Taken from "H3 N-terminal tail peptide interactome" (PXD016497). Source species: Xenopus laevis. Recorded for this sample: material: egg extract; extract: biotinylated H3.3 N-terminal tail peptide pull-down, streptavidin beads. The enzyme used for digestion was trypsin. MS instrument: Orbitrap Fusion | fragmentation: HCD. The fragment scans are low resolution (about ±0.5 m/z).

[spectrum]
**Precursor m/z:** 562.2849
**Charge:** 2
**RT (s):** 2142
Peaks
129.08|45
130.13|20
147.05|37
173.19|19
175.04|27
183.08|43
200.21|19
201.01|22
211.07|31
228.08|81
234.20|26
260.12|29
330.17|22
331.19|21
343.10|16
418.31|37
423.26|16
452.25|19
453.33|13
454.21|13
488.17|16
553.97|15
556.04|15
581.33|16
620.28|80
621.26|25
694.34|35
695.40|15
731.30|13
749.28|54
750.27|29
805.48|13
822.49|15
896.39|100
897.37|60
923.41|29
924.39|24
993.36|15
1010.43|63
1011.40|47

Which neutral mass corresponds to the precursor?
Computed: 1122.555 Da. Method: (m/z − 1.00728) × 2.

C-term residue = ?
Lysine, i.e. K.

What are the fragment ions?
mz,ion
129.08,y1-H2O
147.05,y1
200.21,a2
211.07,b2-NH3
228.08,b2
260.12,y2
331.19,y3
418.31,y4
620.28,y6
621.26,y6 isotope
731.30,y7-H2O
749.28,y7
750.27,y7 isotope
896.39,y8
897.37,y8 isotope
993.36,y9-NH3
1010.43,y9
1011.40,y9 isotope

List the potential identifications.
LNFESDSALK
How sure: 0.99
Other possibilities: none found

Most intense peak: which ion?
The signal at m/z 896.39 is annotated y8: the last 8 residues (FESDSALK), charge 1+.

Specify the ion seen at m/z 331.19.
Assignment for m/z 331.19: y3, i.e. the last 3 residues (ALK), charge 1+.

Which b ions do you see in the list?
b2.

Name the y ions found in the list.
y1, y2, y3, y4, y6, y7, y8 and y9.